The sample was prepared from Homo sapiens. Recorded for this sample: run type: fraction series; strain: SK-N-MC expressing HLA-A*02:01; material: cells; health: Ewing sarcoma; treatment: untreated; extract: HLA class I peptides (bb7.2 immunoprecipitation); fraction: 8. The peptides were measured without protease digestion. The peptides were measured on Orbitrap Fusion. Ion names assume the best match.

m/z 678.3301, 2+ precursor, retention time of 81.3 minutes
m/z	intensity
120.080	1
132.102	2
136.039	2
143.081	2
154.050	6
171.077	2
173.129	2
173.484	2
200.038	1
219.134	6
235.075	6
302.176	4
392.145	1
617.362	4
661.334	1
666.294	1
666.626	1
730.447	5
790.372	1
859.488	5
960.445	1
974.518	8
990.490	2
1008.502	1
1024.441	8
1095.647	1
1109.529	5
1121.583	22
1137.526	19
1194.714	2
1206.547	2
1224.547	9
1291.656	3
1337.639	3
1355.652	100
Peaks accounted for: 1355.652 = parent, 1121.583 = y9, 1137.526 = b9, 1224.547 = b10, 974.518 = y8, 1024.441 = b8, 219.134 = y2, 235.075 = b2, 859.488 = y7, 1109.529 = a9, 730.447 = y6, 617.362 = y5, 171.077 = b2-64, 1206.547 = b10-18, 132.102 = y1, 960.445 = b8-64, 120.080 = Imm-F, 392.145 = int FDE
Possible identities:
#1 SM(ox)FDEIREISL	0.99
Modified residues: oxidation on M2; Chemical formula: C58H94N14O21S; Calculated monoisotopic mass: 1354.6439 Da; Bond coverage: 8 of 10; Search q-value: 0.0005; Observed mass: 1354.646 Da